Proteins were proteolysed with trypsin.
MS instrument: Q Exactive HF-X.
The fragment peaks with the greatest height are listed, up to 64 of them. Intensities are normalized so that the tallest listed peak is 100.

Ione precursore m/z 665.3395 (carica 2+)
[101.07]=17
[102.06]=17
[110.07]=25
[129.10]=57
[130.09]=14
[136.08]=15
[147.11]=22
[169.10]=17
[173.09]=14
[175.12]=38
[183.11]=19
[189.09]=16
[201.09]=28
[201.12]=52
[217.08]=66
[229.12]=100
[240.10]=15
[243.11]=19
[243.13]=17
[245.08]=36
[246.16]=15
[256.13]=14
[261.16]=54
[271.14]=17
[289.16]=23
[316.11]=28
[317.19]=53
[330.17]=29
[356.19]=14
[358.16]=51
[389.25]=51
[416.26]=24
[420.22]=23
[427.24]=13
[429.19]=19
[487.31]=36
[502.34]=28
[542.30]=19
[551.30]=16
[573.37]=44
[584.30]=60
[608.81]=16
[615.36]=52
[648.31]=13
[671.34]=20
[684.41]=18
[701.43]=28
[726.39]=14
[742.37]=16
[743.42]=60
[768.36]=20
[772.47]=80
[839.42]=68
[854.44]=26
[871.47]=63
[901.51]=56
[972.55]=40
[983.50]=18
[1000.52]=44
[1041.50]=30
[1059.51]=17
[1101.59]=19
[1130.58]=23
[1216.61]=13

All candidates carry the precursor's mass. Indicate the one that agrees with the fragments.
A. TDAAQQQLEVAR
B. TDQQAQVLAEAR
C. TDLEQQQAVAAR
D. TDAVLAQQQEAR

Answer: C
Tally of matched b and y ions: 3 for A, 3 for B, 11 for C and 3 for D.

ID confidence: 99%
Labelled peaks: 101.07: immonium Q; 102.06: immonium E; 175.12: y1; 189.09: a2; 217.08: b2; 246.16: y2; 317.19: y3; 330.17: b3; 416.26: y4; 487.31: y5; 615.36: y6; 726.39: y7-NH3; 743.42: y7; 854.44: y8-NH3; 871.47: y8; 983.50: y9-NH3; 1000.52: y9
Probably mixed in: LDEAEAQALKGGK, charge 2, m/z 665.35; its peaks: 147.11: y1; 229.12: b2; 261.16: y3; 358.16: b3; 389.25: y4; 502.34: y5; 573.37: y6; 701.43: y7; 772.47: y8; 901.51: y9; 972.55: y10; 1101.59: y11; 1216.61: y12